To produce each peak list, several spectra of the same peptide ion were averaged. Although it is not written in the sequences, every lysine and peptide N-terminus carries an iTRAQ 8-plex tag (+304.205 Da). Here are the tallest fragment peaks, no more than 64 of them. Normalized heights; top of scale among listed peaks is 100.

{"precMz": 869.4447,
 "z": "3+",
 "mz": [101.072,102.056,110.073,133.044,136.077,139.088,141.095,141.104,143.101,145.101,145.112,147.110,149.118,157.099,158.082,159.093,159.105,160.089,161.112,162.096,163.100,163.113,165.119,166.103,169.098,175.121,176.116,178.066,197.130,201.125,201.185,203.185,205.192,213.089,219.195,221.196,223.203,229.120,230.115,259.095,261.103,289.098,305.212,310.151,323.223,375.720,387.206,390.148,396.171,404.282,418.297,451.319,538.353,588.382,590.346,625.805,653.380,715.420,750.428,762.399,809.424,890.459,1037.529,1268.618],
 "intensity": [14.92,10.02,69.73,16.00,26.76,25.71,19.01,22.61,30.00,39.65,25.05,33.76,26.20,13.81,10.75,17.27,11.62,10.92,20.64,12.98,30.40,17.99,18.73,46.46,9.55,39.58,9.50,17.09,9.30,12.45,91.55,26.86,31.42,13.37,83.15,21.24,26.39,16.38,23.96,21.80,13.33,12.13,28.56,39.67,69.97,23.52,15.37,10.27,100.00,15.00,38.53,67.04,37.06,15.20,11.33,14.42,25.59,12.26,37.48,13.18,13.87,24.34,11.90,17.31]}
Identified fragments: 451.319 = y1 | 418.297 = b1 | 750.428 = y4 | 538.353 = y2 | 305.212 = intact tag | 653.380 = y3 | 890.459 = b6 | 375.720 = y4++ | 1268.618 = b10 | 101.072 = immonium Q | 762.399 = b5 | 1037.529 = b7 | 590.346 = b3 | 102.056 = immonium E
Proposed sequence: IGDGDQFSSGFVEVNPN[+0.9840]SK
Match confidence: 99%
Calculated mass: 2605.3121 Da; Intensity explained: 21%; From protein: Disulfide-bond oxidoreductase YghU (yghU, Q46845); Organism: Escherichia coli

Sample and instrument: Taxon: Escherichia coli. Fragment ions were generated by HCD.